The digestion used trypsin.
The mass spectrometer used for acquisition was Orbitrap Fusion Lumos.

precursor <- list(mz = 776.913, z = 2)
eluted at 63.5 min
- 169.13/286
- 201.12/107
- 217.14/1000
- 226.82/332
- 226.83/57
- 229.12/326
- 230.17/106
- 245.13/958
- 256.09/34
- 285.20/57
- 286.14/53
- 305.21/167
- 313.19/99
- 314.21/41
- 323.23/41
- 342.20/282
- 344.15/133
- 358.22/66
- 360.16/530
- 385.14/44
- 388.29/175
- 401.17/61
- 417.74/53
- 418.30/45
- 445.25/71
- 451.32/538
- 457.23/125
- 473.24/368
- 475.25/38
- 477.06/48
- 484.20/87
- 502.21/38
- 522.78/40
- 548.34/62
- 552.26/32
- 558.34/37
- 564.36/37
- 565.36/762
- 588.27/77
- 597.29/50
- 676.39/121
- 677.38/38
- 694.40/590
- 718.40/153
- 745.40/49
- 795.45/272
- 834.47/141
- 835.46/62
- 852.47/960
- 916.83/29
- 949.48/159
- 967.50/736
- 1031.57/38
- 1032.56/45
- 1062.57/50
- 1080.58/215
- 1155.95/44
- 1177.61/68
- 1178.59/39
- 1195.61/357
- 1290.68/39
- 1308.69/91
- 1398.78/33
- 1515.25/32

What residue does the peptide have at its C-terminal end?
K, lysine.

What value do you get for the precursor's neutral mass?
1551.811 Da, calculated as (m/z − 1.00728) × 2.

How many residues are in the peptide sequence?
A total of 11 residues.

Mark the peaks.
217.14: a2
852.47: y5
245.13: b2
565.36: y2
967.50: y6
694.40: y3
451.32: y1
360.16: internal MID
473.24: b4
1195.61: y8
229.12: internal ID
342.20: internal IDL
795.45: y4
1080.58: y7
305.21: whole tag
949.48: y6-18
834.47: y5-18
344.15: internal DLD
457.23: internal IDLD
676.39: y3-18
201.12: internal ID-28
1308.69: y9
445.25: a4
1177.61: y8-18
358.22: b3
548.34: y2-17
401.17: internal DLDG
417.74: y5-18^2
286.14: internal LDG
1062.57: y7-18
1178.59: y8-17
1290.68: y9-18
475.25: y6-18^2
677.38: y3-17

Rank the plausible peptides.
IMIDLDGTENK[TMTpro], secure, 99%

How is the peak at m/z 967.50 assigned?
Assignment for m/z 967.50: y6, i.e. the last 6 residues (DGTENK), charge 1+.

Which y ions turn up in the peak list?
y1, y2, y3, y4, y5, y6, y7, y8 and y9.